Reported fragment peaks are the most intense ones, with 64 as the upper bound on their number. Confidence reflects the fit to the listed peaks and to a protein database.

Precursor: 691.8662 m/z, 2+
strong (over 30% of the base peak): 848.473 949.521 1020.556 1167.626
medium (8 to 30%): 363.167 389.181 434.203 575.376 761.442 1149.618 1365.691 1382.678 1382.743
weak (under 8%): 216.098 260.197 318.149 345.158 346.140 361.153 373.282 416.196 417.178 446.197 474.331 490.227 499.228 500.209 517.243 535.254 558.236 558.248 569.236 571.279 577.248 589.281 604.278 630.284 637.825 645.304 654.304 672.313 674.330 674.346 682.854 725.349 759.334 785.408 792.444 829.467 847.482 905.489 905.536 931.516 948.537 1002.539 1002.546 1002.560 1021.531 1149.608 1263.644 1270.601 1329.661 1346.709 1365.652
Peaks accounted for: [(949.52, "y9"), (1020.56, "y10"), (848.47, "y8"), (1167.63, "y11"), (761.44, "y7"), (363.17, "b3"), (434.20, "b4"), (1149.62, "y11-H2O"), (575.38, "y5"), (682.85, "parent-H2O++"), (931.52, "y9-H2O"), (517.24, "b5-H2O"), (417.18, "b4-NH3"), (474.33, "y4"), (535.25, "b5"), (1002.55, "y10-H2O"), (604.28, "b6-H2O"), (216.10, "b2"), (346.14, "b3-NH3"), (373.28, "y3"), (416.20, "b4-H2O"), (345.16, "b3-H2O"), (260.20, "y2")]
Candidates, best first:
#1 TNFATSAN[Deamidated]TTLLK (0.95)
Mods: deamidation on N8
Formula: C60H99N15O22
Theoretical neutral mass: 1381.7089 Da
Precursor mass error: +6.5 ppm
Cleavages seen: 9 of 12
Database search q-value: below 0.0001
Protein match: T9SS C-terminal target domain-containing protein (D1632_04965, A0A3M7LFJ5)
Location: 82-94
Organism: Chryseobacterium nematophagum
Order taken from the database: T1-N2, A7-N8, L12-K13

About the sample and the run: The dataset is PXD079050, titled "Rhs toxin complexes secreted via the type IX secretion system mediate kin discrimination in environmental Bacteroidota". The sample comes from Chryseobacterium nematophagum. Recorded for this sample: material: culture supernatant (secreted proteins); genotype: wild type; time: overnight culture; extract: TCA precipitation. The digestion used trypsin. Mass spectrometer used: timsTOF HT.